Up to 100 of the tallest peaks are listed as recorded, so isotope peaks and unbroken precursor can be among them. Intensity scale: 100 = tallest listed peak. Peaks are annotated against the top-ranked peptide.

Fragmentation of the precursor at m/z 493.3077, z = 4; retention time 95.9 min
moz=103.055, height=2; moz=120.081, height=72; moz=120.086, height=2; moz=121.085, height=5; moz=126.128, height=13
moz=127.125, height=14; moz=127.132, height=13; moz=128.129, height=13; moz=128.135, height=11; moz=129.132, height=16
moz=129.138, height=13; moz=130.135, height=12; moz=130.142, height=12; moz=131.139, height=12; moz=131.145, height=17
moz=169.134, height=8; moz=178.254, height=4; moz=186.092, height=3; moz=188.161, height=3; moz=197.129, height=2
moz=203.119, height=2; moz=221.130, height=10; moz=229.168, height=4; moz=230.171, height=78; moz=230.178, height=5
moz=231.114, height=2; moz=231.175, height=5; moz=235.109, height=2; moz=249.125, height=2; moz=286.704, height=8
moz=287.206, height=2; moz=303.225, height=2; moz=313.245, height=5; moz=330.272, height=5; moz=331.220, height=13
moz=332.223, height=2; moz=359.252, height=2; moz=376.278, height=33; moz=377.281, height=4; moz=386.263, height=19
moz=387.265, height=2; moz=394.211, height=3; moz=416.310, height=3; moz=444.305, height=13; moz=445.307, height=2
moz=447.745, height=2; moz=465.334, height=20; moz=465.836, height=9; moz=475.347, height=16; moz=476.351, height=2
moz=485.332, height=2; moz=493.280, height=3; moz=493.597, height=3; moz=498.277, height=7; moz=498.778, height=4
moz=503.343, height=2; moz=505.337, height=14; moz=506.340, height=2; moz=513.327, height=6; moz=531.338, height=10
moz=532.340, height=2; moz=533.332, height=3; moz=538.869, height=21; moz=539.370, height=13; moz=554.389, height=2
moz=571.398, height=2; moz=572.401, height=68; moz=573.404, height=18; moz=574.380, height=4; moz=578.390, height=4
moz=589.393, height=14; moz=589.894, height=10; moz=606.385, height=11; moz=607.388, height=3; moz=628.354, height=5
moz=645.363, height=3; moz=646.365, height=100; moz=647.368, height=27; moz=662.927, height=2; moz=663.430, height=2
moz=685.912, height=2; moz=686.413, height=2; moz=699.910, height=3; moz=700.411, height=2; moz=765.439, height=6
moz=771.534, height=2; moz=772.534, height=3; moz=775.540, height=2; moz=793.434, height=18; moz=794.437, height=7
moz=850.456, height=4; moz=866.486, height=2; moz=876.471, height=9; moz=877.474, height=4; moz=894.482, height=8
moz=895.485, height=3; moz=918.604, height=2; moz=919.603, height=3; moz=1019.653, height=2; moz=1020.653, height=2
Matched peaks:
376.278,y1 +K[TMT6plex]
475.347,y2 +V
572.401,y3 +P
286.704,y3^2
465.334,y4^2 +K[TMT6plex]
538.869,y5^2 +F
589.393,y6^2 +T
662.927,y7^2 +F
331.220,b1 +[TMT6plex]-T
444.305,b2 +L
531.338,b3 +S
646.365,b4 +D
793.434,b5 +F
894.482,b6 +T
699.910,b8^2 +FK[TMT6plex]
359.252,y1-NH3
554.389,y3-H2O
513.327,b3-H2O
628.354,b4-H2O
876.471,b6-H2O
303.225,a1
416.310,a2
503.343,a3
765.439,a5
866.486,a6
169.134,int. PV-CO
197.129,int. PV
221.130,int. FT-CO
231.114,int. FT-H2O
249.125,int. FT
505.337,int. FK[TMT6plex]
606.385,int. TFK[TMT6plex]
120.081,imm. F
230.171,intact tag
126.128,reporter
127.125,reporter
127.132,reporter
128.129,reporter
128.135,reporter
129.132,reporter
129.138,reporter
130.135,reporter
130.142,reporter
131.139,reporter
131.145,reporter
121.085,imm. F iso1
231.175,intact tag iso1
287.206,y3^2 iso1
332.223,b1 iso1
377.281,y1 iso1
445.307,b2 iso1
465.836,y4^2 iso1
476.351,y2 iso1
506.340,int. FK[TMT6plex] iso1
532.340,b3 iso1
539.370,y5^2 iso1
573.404,y3 iso1
589.894,y6^2 iso1
607.388,int. TFK[TMT6plex] iso1
647.368,b4 iso1
663.430,y7^2 iso1
700.411,b8^2 iso1
794.437,b5 iso1
877.474,b6-H2O iso1
895.485,b6 iso1
Peptide call: [TMT6plex]-TLSDFTFK[TMT6plex]PVK[TMT6plex]
Assignment confidence: 99%
Other possibilities: none
PTMs: a TMT 6/10/11-plex tag on the N-terminus, a TMT 6/10/11-plex tag on K8 and a TMT 6/10/11-plex tag on K11; Mass error: +8.1 ppm; Share of listed intensity explained: 87%; Cleavages seen: 10 of 10; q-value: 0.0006; Protein's organism: Desulfitobacterium hafniense; Specificity: one end was not made by the enzyme; Order taken from the database: none

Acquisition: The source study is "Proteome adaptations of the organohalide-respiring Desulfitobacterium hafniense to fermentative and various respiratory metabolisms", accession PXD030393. This sample is of Desulfitobacterium hafniense DCB-2 origin. Experimental condition: strain: DCB-2; material: cells; extract: OFF-Gel peptide fraction; fraction: 11. Proteins were cut into peptides with trypsin. The mass spectrometer used was Orbitrap Fusion Lumos, with HCD as the fragmentation method.